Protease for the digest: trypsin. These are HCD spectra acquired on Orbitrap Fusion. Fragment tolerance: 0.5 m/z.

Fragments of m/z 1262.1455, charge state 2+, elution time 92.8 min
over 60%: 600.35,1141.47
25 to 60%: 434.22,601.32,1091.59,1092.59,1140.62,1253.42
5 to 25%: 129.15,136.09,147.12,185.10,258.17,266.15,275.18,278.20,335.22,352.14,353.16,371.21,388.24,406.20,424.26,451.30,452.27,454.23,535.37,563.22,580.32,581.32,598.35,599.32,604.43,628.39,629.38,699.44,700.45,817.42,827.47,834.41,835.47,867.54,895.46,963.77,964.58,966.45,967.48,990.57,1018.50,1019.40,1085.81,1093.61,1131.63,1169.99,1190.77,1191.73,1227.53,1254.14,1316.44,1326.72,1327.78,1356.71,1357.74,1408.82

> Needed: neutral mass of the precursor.
Take the m/z, subtract 1.00728, multiply what remains by 2, and you get 2522.276 Da.

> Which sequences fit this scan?
  QGPSVEPTATFFAVTYQVPDIQK (confidence 99%)

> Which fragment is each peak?
147.12 -> y1, 275.18 -> y2, 388.24 -> y3, 600.35 -> y5, 699.44 -> y6, 827.47 -> y7, 990.57 -> y8, 1091.59 -> y9, 1190.77 -> y10, 1408.82 -> y12, 963.77 -> y17 2+, 598.35 -> b6, 867.54 -> b9, 129.15 -> y1-H2O, 258.17 -> y2-NH3, 371.21 -> y3-NH3, 266.15 -> b3-NH3, 352.14 -> b4-H2O, 353.16 -> b4-NH3, 451.30 -> b5-H2O, 452.27 -> b5-NH3, 580.32 -> b6-H2O, 1253.42 -> prec-H2O 2+, 136.09 -> imm Y, 599.32 -> b6 isotope, 601.32 -> y5 isotope, 700.45 -> y6 isotope, 1092.59 -> y9 isotope, 1191.73 -> y10 isotope